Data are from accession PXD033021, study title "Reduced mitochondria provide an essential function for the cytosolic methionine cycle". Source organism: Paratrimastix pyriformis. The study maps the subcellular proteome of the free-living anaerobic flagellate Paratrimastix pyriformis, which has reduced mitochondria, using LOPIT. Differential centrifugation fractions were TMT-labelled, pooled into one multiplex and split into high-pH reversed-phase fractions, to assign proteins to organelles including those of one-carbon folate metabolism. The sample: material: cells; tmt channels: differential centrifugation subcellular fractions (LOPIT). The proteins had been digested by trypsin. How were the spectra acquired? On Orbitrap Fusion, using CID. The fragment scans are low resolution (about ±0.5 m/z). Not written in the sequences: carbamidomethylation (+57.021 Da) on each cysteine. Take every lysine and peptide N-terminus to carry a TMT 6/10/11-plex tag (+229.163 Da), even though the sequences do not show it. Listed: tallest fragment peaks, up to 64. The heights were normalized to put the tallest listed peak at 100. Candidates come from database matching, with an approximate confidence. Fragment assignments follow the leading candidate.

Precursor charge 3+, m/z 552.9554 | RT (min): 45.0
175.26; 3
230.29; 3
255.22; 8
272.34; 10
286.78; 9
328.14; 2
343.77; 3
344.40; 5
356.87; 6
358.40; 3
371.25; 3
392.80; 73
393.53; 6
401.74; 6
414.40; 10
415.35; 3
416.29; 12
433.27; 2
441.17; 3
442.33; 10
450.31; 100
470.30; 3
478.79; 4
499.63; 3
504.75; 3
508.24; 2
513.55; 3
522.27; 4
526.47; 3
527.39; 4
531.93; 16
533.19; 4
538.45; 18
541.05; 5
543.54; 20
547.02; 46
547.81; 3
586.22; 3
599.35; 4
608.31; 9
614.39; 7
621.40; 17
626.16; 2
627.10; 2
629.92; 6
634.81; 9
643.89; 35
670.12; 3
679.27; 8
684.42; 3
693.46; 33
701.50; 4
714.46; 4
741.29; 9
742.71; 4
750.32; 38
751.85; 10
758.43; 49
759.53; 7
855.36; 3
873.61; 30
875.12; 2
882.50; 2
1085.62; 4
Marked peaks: 175.26 y1; 371.25 y3; 442.33 y4; 614.39 y6; 701.50 y7; 758.43 y8; 873.61 y9; 1085.62 y11; 543.54 y11^2; 621.40 y12^2; 416.29 b2; 286.78 b3^2; 392.80 b5^2; 450.31 b6^2; 478.79 b7^2; 522.27 b8^2; 608.31 b10^2; 643.89 b11^2; 693.46 b12^2; 255.22 y2-17; 882.50 b6-17; 634.81 b11-18^2; 272.34 y2 or y5^2; 547.02 precursor-18^3; 759.53 y8 M+1
Sequence: ADRPDDGSATAVPR (very high, 99%)
Mods: only the fixed ones; Precursor error: +0.8 ppm; Intensity explained: 70%; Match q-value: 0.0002; Species: Paratrimastix pyriformis; Order not shown by the fragments: A1-D2, P4-D5, A9-T10